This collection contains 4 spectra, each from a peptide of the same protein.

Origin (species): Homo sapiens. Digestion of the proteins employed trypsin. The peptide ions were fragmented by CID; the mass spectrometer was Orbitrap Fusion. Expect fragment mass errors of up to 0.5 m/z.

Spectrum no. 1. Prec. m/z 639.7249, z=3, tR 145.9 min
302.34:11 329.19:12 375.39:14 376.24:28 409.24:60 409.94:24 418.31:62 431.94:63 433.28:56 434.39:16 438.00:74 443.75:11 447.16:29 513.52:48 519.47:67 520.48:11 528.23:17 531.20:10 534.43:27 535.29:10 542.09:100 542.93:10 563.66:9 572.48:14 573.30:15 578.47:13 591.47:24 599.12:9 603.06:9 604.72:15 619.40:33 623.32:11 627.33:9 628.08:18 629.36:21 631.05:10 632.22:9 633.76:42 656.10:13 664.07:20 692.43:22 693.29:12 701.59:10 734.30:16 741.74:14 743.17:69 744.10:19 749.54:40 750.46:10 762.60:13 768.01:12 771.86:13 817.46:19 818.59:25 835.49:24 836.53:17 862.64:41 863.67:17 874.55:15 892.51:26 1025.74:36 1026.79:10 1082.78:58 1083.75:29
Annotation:
ion	m/z
b1	329.19
y1	376.24
y6^2	418.31
b6^2	431.94
y2	433.28
y2 M+1	434.39
b7^2	513.52
y8^2	528.23
y3	534.43
y3 M+1	535.29
b8^2	542.09
y4	591.47
parent-18^3	633.76
b10^2	664.07
b11^2	692.43
b12^2	743.17
b5	749.54
b5 M+1	750.46
b13-18^2	762.60
y6-18	817.46
y6	835.49
y6 M+1	836.53
b6	862.64
b6 M+1	863.67
y7	892.51
b7	1025.74
b7 M+1	1026.79
b8	1082.78
b8 M+1	1083.75
Peptide: (+229.16)-VPPLLIYGPFGTGK(+229.16) (0.99)

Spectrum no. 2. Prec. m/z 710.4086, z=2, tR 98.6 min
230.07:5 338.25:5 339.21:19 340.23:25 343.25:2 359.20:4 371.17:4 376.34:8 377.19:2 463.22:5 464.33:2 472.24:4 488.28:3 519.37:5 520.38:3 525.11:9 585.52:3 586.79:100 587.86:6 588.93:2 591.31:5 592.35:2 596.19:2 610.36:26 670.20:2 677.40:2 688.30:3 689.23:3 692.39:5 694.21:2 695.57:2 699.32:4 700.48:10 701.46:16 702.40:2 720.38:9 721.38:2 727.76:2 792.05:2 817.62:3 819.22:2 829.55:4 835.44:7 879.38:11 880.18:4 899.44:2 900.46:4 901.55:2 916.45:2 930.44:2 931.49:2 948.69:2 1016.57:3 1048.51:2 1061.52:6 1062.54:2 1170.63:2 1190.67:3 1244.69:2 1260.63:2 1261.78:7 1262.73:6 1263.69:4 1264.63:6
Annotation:
ion	m/z
y1	376.34
y1 M+1	377.19
b2	472.24
b3	585.52
y3	591.31
y3 M+1	592.35
b4	700.48
parent-18^2	701.46
y4	720.38
y4 M+1	721.38
b5	829.55
y5	835.44
b6	916.45
a7	1016.57
y7	1061.52
y7 M+1	1062.54
Peptide: (+229.16)-ELLDESQK(+229.16) (0.99)

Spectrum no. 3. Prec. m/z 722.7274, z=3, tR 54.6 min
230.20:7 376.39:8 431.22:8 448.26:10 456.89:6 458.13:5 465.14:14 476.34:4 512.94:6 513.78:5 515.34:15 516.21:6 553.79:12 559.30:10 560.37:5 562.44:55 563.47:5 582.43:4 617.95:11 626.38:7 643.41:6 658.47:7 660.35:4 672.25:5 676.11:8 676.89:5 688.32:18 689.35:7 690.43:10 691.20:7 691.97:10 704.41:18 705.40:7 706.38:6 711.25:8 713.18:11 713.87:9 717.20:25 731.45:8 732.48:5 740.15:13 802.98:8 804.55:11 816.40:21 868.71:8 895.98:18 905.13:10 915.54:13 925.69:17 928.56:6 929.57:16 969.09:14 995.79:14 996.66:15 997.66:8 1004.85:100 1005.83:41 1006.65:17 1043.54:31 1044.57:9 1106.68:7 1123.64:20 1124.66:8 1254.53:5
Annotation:
ion	m/z
y1	376.39
b2	431.22
y6^2	456.89
y9-17^2 or y9-18^2	553.79
b3	559.30
b3 M+1	560.37
y3 or y9^2	562.44
y10^2	626.38
a4	660.35
b4	688.32
b4 M+1	689.35
y12^2	740.15
b13^2	802.98
y13^2	804.55
b5	816.40
y14^2	868.71
b15^2	895.98
b6	915.54
y15^2	925.69
b7	1043.54
b7 M+1	1044.57
y9	1123.64
y9 M+1	1124.66
b10	1254.53
Peptide: (+229.16)-SNQEQVQPGGPPRGEK(+229.16) (0.99)

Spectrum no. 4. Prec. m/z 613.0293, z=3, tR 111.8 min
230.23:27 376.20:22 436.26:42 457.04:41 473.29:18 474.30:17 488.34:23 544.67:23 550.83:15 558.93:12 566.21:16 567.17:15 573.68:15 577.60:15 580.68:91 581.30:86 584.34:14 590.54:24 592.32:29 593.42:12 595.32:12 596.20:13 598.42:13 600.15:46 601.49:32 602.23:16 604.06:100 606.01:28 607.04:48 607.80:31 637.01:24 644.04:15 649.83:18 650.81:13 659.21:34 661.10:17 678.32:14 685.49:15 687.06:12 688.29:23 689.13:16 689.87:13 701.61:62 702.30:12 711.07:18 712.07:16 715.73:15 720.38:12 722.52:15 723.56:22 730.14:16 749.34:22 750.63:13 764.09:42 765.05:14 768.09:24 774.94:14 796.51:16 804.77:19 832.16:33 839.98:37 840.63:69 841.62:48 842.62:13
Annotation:
ion	m/z
y3	436.26
b5^2	488.34
b7^2	580.68
parent-18^3	607.04
b8^2	637.01
y5	678.32
b9^2	701.61
a2	722.52
y6	749.34
b2	750.63
b10^2	774.94
b11^2	832.16
Peptide: (+229.16)-YK(+229.16)GPALALEFNR (0.98)

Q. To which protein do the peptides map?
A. 3'-5' exoribonuclease HELZ2 (HELZ2, Q9BYK8).